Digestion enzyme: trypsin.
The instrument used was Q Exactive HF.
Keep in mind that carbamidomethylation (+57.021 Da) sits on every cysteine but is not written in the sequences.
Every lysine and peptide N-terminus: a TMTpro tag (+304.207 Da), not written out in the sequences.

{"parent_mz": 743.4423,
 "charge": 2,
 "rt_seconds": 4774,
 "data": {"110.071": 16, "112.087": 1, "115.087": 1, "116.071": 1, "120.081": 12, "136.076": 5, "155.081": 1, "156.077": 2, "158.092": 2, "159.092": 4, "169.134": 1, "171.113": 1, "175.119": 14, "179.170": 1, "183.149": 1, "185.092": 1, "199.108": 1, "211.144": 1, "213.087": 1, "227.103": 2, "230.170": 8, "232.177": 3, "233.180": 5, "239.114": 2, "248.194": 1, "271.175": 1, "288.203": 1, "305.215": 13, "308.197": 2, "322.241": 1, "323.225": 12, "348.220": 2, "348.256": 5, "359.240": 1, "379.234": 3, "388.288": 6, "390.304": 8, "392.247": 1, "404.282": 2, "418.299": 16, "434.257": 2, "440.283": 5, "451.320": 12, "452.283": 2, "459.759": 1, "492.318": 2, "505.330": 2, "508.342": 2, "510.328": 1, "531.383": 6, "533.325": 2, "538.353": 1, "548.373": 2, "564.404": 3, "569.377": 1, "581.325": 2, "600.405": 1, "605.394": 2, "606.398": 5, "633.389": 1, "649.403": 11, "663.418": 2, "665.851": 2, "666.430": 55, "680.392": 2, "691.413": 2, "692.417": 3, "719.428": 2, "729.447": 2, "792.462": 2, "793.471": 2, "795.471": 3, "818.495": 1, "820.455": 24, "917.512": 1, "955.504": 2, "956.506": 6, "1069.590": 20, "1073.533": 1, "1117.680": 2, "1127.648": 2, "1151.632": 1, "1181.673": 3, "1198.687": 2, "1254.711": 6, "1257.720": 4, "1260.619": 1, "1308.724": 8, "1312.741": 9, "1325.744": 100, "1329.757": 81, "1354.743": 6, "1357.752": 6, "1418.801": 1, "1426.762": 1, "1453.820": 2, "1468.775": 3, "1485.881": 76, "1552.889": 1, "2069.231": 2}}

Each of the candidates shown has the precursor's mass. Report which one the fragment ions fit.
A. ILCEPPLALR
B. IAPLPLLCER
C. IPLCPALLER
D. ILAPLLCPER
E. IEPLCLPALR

A, i.e. ILCEPPLALR.

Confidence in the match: 0.99
Matched peaks:
- 1485.881: precursor
- 666.430: y(6)
- 820.455: b(4)
- 418.299: b(1)
- 175.119: y(1)
- 305.215: intact tag
- 649.403: y(6)-NH3
- 390.304: a(1)
- 531.383: b(2)
- 379.234: int. PPLA
- 795.471: y(7)
- 691.413: b(3)
- 955.504: y(8)
- 158.092: y(1)-NH3
- 308.197: int. PPL
- 1127.648: b(7)
- 492.318: int. PPLAL
- 663.418: a(3)
- 1198.687: b(8)
- 792.462: a(4)
- 359.240: y(3)
- 569.377: y(5)
- 917.512: b(5)
- 271.175: y(2)-NH3
- 112.087: imm(R-NH3)
- 288.203: y(2)